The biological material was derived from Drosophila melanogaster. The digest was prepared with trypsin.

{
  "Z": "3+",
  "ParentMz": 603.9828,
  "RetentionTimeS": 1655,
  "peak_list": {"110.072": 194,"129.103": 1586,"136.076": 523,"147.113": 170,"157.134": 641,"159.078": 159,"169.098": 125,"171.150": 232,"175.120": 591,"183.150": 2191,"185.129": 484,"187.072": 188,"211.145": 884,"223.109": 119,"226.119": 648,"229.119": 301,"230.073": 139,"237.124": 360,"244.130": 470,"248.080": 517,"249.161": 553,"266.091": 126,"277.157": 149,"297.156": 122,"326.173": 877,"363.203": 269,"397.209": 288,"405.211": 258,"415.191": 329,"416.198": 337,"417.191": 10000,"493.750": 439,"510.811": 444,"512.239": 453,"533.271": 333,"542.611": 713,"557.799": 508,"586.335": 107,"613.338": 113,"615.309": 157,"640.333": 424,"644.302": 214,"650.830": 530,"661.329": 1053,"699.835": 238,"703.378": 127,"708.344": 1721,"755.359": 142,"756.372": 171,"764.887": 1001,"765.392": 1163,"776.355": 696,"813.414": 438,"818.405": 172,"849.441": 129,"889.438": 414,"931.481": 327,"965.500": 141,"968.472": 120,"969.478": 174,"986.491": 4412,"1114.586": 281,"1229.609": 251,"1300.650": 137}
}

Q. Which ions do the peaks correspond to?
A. {"y1": 175.12, "y3": 405.21, "y4": 533.27, "y5": 661.33, "y6": 776.36, "y7": 889.44, "y8": 986.49, "y8 2+": 493.75, "y9": 1114.59, "y9 2+": 557.80, "y10": 1229.61, "y10 2+": 615.31, "y11": 1300.65, "y11 2+": 650.83, "y12 2+": 708.34, "y13 2+": 764.89, "y14 2+": 813.41, "y14 3+": 542.61, "b2": 185.13, "b13 2+": 703.38, "y5-NH3": 644.30, "y8-H2O": 968.47, "y8-NH3": 969.48, "y12-NH3 2+": 699.84, "y13-NH3 2+": 756.37, "a2": 157.13, "internal-PLD": 326.17, "internal-APLD": 397.21, "internal-PLDAD": 512.24, "internal-PLDADK": 640.33, "y13 2+ iso1": 765.39}

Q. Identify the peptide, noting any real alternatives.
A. IAPLDADKPLDQQTER (firm)